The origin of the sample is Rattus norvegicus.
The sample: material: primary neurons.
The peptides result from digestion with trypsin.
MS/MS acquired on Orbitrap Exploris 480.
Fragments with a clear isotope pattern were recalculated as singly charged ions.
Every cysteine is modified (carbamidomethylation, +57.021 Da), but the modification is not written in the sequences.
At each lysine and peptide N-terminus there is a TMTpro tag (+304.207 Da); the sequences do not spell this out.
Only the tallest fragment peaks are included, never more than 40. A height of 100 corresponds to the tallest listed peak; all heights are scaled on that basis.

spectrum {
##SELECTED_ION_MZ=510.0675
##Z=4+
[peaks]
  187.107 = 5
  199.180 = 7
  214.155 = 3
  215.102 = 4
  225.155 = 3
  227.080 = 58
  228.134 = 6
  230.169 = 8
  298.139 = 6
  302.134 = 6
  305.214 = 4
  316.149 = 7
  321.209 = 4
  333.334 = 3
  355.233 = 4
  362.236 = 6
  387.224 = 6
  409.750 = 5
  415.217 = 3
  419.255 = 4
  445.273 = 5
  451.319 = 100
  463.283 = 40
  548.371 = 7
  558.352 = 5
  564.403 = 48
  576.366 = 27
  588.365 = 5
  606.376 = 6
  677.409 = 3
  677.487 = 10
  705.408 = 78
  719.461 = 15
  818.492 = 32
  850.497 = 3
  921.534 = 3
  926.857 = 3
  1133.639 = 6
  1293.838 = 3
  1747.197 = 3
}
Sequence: GTIEILSDVQLIK
Confidence: 0.99
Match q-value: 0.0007
Precursor neutral mass: 2036.241 Da
Residues the ladder does not order: L6-D8, V9-Q10
Assignments: 451.319 y1, 564.403 y2, 677.487 y3, 362.236 b1, 463.283 b2, 576.366 b3, 705.408 b4, 818.492 b5, 1133.639 b8, 445.273 b2-H2O, 558.352 b3-H2O, 548.371 a3, 677.409 a4, 187.107 internal DV-CO, 215.102 internal DV, 228.134 internal VQ, 298.139 internal LSD-H2O, 302.134 internal SDV, 316.149 internal LSD, 355.233 internal QLI, 415.217 internal LSDV, 305.214 intact tag